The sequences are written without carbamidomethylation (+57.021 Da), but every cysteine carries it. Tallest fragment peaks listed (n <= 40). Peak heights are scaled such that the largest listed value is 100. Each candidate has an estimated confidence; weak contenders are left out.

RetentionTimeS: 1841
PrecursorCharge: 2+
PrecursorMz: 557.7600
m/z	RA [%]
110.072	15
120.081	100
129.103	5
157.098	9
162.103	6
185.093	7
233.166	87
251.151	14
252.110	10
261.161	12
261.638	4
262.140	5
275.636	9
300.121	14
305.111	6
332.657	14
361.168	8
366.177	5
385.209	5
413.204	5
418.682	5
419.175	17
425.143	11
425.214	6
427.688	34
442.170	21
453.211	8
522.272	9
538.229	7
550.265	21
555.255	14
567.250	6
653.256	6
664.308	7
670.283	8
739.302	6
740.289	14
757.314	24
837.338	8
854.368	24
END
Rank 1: FLPSDLHNGD (prob. 90%)
Modifications: none | Share of listed intensity explained: 87% | Bond coverage: 6 of 9 | Source protein: Sulfotransferase 4A1 (SULT4A1, Q9BR01) | Location: 116-125 | Species: Homo sapiens | Order not fixed by the main ion series: F1-L2, N8-D10
Annotated peaks:
y3 305.111
y4 442.170
y5 555.255
y6 670.283
y7 757.314
y8 854.368
y8++ 427.688
b2 261.161
y4-NH3 425.143
y5-NH3 538.229
y6-NH3 653.256
y7-H2O 739.302
y7-NH3 740.289
y8-NH3 837.338
y8-H2O++ 418.682
y8-NH3++ 419.175
a2 233.166
PS-CO internal 157.098
PS internal 185.093
LH internal 251.151
HN internal 252.110
PSD internal 300.121
DLH internal 366.177
LPSD internal 413.204
SDLH internal 453.211
PSDLH internal 550.265
PSDLHN internal 664.308
imm H 110.072
imm F 120.081

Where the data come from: Sample source (organism): Homo sapiens. Ion dissociation was performed by HCD.